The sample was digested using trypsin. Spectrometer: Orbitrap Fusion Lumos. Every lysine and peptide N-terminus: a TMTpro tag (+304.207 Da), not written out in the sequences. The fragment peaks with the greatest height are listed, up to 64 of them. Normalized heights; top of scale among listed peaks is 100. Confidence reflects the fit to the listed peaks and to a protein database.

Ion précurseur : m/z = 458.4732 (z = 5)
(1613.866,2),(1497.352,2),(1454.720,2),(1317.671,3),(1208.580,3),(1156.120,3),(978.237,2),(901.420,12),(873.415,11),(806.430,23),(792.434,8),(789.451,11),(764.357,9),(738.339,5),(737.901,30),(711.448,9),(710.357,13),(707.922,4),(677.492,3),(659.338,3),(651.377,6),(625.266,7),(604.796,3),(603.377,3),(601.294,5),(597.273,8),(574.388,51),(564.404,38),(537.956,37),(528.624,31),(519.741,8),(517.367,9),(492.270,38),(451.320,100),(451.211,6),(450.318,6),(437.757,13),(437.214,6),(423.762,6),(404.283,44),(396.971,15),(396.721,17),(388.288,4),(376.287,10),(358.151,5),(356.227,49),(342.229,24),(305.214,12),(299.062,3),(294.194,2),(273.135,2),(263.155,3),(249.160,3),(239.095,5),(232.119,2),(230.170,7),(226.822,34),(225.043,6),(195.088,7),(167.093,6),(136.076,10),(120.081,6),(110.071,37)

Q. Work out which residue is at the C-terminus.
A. Lysine, i.e. K.

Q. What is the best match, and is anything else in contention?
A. VIGHYITDRDHIIK
Confidence: almost certain

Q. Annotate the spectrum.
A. 451.320 is y1, 574.388 is b3, 356.227 is b4^2, 404.283 is b1, 564.404 is y2, 492.270 is b10^3, 110.071 is Imm-H, 537.956 is b11^3, 737.901 is b10^2, 806.430 is b11^2, 437.757 is b5^2, 305.214 is intact tag, 789.451 is y10^2, 376.287 is a1, 136.076 is Imm-Y, 517.367 is b2, 711.448 is b4, 195.088 is internal GH, 167.093 is internal GH-CO, 651.377 is y8^2, 358.151 is internal GHY, 707.922 is y9^2, 677.492 is y3

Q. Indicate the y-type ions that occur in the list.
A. y1, y2, y3, y8, y9 and y10.

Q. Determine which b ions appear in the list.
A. b1, b2, b3, b4, b5, b10 and b11.

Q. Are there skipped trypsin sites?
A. Number missed: 1, directly after R9.

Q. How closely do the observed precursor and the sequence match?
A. Expected m/z 458.4732; deviation -0.1 ppm.